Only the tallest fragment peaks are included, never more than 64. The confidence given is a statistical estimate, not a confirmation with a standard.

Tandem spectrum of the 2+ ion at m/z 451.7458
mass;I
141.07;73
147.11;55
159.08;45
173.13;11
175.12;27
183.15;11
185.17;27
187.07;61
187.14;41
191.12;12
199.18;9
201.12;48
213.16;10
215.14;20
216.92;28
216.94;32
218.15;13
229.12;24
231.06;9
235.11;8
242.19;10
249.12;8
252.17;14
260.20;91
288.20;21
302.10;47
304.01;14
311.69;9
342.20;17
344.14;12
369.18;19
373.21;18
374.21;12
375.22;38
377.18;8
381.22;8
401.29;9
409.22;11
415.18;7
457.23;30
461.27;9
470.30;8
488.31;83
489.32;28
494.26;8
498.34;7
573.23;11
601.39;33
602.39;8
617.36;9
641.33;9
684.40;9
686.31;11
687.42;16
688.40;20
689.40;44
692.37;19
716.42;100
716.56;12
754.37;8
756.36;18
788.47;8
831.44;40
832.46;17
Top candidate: ADDILDLK
Match confidence: 99%
Lower-ranked matches: none found
Backbone bonds with an ion: 7 of 7 | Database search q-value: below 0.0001 | From protein: Conserved oligomeric Golgi complex subunit 4 (COG4, Q3MHG0) | Protein positions: 129-136 | Stretches of unproven order: none
Ion assignments: y1 +K 147.11 | y2 +L 260.20 | y3 +D 375.22 | y4 +L 488.31 | y5 +I 601.39 | y6 +D 716.42 | y7 +D 831.44 | b2 +AD 187.07 | b3 +D 302.10 | b4 +I 415.18 | y2-18 242.19 | y4-18 470.30 | a2 159.08 | internal DI-28 201.12 | internal DI 229.12 | internal DD 231.06 | internal DIL 342.20 | internal DDI 344.14 | internal DDIL 457.23

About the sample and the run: Organism(s): Bos taurus. Recorded for this sample: material: testes parenchyma. Proteins were proteolysed with trypsin. The mass spectrometer used was Q Exactive, with HCD as the fragmentation method.